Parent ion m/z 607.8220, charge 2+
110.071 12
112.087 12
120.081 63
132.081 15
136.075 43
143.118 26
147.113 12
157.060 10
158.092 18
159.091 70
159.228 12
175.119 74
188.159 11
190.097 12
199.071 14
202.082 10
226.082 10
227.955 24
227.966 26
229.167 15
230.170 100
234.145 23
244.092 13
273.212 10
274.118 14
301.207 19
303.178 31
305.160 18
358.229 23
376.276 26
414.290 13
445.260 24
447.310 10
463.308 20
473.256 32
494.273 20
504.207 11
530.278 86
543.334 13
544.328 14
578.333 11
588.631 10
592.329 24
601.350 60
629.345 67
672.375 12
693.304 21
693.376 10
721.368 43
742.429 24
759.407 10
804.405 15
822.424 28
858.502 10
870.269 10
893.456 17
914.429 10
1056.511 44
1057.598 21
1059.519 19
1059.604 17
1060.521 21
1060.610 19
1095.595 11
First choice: [TMT6plex]-AGSFETAFR (prob. 0.99)
Modified residues: a TMT 6/10/11-plex tag on the N-terminus
Chemical formula: C52[13C]4H84N13[15N]O16
Calculated monoisotopic mass: 1213.6294 Da
Precursor mass error: +0.0 ppm
Backbone bonds with an ion: 8 of 8
Measured neutral mass: 1213.629 Da
Order not fixed by the main ion series: none
Explained peaks: immonium R-NH3 at 112.087; immonium F at 120.081; y1-NH3 at 158.092; y1 at 175.119; intact tag at 230.170; a1 at 273.212; b1 at 301.207; y2-NH3 at 305.160; b2 at 358.229; b3 at 445.260; y4 at 494.273; b4 at 592.329; a5 at 693.376; b5 at 721.368; b6-H2O at 804.405; b6 at 822.424; b7 at 893.456; y8 at 914.429

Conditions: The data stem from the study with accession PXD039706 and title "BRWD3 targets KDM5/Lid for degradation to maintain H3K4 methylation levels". The sample was sourced from Drosophila melanogaster. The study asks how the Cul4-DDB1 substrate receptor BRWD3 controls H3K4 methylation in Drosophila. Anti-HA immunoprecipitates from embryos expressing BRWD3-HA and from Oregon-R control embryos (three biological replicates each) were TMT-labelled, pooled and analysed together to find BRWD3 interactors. Recorded for this sample: material: embryos; time: 18-24 h after egg laying; extract: anti-HA immunoprecipitation; mixed conditions: BRWD3-HA IP and Oregon-R control IP, 3 replicates each. For digestion, trypsin was used. Spectra from Orbitrap Fusion, fragmentation method HCD.